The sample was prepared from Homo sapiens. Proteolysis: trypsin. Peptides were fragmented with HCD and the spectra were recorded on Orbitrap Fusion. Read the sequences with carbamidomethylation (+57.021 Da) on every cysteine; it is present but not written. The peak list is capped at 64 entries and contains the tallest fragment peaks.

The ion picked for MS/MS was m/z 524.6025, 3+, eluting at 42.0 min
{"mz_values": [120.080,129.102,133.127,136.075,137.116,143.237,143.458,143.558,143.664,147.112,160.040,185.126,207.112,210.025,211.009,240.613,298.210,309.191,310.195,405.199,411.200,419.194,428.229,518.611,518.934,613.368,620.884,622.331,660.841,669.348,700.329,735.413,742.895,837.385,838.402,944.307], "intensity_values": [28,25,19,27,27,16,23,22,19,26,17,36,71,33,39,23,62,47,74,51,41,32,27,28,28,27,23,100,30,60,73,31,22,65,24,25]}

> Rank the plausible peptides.
SFSR(+10)PDHLNSHVR(+10) (0.99)

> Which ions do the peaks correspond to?
mz,ion
120.080,imm F
185.126,y1
207.112,a2
419.194,b7^2+
428.229,y7-17^2+
518.934,prec-17^3+
622.331,y5
660.841,y11-17^2+
669.348,y11^2+
700.329,b6
735.413,y6
742.895,y12^2+
837.385,b7